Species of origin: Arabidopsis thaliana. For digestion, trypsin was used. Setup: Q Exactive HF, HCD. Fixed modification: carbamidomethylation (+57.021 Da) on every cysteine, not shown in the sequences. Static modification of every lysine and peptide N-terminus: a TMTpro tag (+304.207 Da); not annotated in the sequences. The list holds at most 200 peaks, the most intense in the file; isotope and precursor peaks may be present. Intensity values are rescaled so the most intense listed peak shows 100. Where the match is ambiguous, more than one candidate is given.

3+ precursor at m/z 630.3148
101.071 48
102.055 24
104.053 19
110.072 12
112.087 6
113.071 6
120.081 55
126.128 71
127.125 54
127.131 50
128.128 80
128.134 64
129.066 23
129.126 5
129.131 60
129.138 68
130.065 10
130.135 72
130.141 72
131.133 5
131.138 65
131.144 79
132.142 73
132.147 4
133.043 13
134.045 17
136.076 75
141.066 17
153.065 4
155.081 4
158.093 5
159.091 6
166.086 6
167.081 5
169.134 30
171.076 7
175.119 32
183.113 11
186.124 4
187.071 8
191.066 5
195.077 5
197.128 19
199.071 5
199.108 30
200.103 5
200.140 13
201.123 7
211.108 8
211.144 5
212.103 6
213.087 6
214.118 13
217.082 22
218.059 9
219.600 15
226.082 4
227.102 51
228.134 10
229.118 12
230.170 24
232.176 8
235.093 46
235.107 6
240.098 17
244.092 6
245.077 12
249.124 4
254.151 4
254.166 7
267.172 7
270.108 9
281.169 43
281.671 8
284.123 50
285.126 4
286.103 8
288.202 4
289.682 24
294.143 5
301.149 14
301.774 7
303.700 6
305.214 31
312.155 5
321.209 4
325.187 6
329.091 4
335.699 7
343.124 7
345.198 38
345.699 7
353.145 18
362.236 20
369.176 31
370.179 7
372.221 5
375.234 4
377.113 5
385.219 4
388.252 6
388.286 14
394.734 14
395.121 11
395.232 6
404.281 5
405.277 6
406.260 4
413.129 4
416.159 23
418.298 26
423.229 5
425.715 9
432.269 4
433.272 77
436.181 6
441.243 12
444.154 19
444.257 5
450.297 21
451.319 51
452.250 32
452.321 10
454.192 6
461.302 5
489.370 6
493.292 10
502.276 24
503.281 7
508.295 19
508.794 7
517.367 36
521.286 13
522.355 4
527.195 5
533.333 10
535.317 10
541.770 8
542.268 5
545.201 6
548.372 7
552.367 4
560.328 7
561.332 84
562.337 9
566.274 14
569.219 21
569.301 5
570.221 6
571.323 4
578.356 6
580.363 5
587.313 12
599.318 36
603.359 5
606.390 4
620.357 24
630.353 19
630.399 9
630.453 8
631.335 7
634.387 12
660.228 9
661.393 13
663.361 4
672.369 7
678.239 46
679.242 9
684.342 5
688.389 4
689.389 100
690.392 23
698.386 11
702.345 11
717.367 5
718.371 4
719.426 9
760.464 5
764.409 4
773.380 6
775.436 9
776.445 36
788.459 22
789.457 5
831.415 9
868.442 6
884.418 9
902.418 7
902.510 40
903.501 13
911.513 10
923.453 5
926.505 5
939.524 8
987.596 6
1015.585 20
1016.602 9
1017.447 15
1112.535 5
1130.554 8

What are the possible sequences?
* GAQQVNLPVPEGCTD - 99%

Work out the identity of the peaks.
Q immonium (101.071); E immonium (102.055); tag reporter (126.128); tag reporter (127.125); tag reporter (127.131); tag reporter (128.128); tag reporter (128.134); tag reporter (129.126); tag reporter (129.131); tag reporter (129.138); tag reporter (130.135); tag reporter (130.141); tag reporter (131.133); tag reporter (131.138); tag reporter (131.144); tag reporter (132.142); tag reporter (132.147); C(cam) immonium (133.043); y2-H2O (217.082); y2 (235.093); PEG internal (284.123); PEG internal iso1 (285.126); whole tag (305.214); NLP internal (325.187); b1 (362.236); y3-H2O (377.113); y3 (395.121); a2 (405.277); b2 (433.272); PEGC internal (444.154); a3 (533.333); PEGCT internal (545.201); b3 (561.332); b3 iso1 (562.337); y6-H2O (660.228); a4 (661.393); b4-NH3 (672.369); y6 (678.239); y6 iso1 (679.242); b4 (689.389); b4 iso1 (690.392); a5 (760.464); b5 (788.459); b5 iso1 (789.457); a7 (987.596); b7 (1015.585)

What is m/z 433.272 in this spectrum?
m/z 433.272: b2, the first 2 residues (GA), charge 1+.

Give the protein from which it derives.
Ribulose bisphosphate carboxylase/oxygenase activase, chloroplastic (RCA, P10896), residues 439 to 453.